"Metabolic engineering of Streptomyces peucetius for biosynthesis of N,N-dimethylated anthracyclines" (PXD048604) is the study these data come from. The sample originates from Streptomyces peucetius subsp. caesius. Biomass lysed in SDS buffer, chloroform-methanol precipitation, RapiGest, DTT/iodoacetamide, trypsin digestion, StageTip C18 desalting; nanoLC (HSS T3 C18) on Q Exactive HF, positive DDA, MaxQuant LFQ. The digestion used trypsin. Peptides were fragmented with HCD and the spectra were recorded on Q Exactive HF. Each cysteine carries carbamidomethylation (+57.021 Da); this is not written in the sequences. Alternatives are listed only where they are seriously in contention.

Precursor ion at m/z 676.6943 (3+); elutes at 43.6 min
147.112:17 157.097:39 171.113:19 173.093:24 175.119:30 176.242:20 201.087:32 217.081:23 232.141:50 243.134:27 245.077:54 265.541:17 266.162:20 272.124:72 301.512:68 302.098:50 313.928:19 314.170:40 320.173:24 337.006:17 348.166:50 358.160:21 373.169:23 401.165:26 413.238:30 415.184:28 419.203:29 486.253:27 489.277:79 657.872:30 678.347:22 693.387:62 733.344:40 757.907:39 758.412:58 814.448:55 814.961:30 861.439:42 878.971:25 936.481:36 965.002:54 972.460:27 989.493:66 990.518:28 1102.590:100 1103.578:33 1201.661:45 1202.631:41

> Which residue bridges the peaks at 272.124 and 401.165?
A difference of 129.041 is observed; it matches glutamate (E), residue mass 129.043.

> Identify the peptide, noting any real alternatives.
VGDEIEALVLQKEDKEGR
Confidence in the match: high

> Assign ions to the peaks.
b(2) 157.10
internal EA-CO 173.09
y(1) 175.12
internal EA 201.09
internal DE-CO 217.08
y(2) 232.14
internal EI 243.13
internal DE 245.08
b(3) 272.12
internal GDE 302.10
internal IEA 314.17
internal DEI 358.16
a(4) 373.17
b(4) 401.17
internal EALV 413.24
internal GDEI 415.18
y(8)-H2O 2+ 486.25
y(4) 489.28
y(11) 2+ 657.87
y(12) 2+ 693.39
y(6) 733.34
y(13) 2+ 757.91
y(13) 2+ iso1 758.41
y(14) 2+ 814.45
y(7) 861.44
y(15) 2+ 878.97
y(16) 2+ 936.48
y(17) 2+ 965.00
y(8)-NH3 972.46
y(8) 989.49
y(9) 1102.59
y(10) 1201.66

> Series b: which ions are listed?
b2, b3 and b4.

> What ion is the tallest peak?
For m/z 1102.590, the assignment is y(9): the last 9 residues (LQKEDKEGR), charge 1+.